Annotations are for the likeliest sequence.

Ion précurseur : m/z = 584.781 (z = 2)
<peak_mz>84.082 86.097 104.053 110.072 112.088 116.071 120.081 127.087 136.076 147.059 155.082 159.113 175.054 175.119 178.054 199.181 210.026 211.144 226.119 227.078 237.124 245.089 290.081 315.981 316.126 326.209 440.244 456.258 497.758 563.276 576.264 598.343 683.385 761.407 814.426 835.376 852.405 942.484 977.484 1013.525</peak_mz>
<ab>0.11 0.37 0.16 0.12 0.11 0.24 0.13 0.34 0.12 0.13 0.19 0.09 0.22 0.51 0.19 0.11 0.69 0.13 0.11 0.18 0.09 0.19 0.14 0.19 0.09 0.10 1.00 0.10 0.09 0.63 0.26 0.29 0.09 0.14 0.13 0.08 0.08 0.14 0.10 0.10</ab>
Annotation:
m/z 104.053: M immonium
m/z 112.088: R-NH3 immonium
m/z 136.076: Y immonium
m/z 147.059: a1
m/z 175.054: b1
m/z 175.119: y1
m/z 290.081: b2
m/z 440.244: y7++
m/z 497.758: y8++
m/z 576.264: precursor-NH3++
m/z 598.343: y5-NH3
m/z 761.407: y6-NH3
m/z 977.484: y8-NH3
Sequence: (carb)-MDTYGQVRR
Certainty: tentative
Precursor neutral mass: 1167.547 Da

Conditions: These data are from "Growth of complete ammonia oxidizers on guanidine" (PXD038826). The biological source of the sample is Candidatus Nitrospira inopinata. The protease used was trypsin. Fragmentation was carried out by HCD, with Q Exactive HF as the instrument.